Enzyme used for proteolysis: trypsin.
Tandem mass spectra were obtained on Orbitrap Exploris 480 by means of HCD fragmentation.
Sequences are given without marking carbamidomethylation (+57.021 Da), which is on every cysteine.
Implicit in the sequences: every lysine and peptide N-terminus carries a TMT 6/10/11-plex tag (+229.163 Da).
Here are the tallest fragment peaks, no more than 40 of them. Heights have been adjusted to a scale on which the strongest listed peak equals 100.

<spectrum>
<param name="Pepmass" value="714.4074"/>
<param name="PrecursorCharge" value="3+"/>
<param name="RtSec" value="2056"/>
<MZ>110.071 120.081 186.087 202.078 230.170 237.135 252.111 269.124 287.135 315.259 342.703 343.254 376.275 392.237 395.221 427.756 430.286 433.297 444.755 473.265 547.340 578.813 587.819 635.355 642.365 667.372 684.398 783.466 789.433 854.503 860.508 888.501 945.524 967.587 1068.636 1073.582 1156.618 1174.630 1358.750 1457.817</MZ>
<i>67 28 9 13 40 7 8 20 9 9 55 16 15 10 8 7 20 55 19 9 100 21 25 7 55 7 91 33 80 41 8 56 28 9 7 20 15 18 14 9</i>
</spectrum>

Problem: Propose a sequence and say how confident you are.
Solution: ISPDFVGQTIAVHNGK (confident, 99%)

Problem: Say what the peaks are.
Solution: 110.071 is Imm-H; 120.081 is Imm-F; 186.087 is internal GQ; 230.170 is whole tag; 237.135 is internal VH; 252.111 is internal HN; 269.124 is internal GQT-H2O; 287.135 is internal GQT; 315.259 is a1; 342.703 is y4++; 343.254 is b1; 376.275 is y1; 392.237 is y5++; 427.756 is y6++; 430.286 is b2; 433.297 is y2; 547.340 is y3; 642.365 is b4; 667.372 is y4-NH3; 684.398 is y4; 783.466 is y5; 789.433 is b5; 854.503 is y6; 860.508 is a6; 888.501 is b6; 945.524 is b7; 967.587 is y7; 1068.636 is y8; 1073.582 is b8; 1156.618 is b9-H2O; 1174.630 is b9; 1358.750 is b11; 1457.817 is b12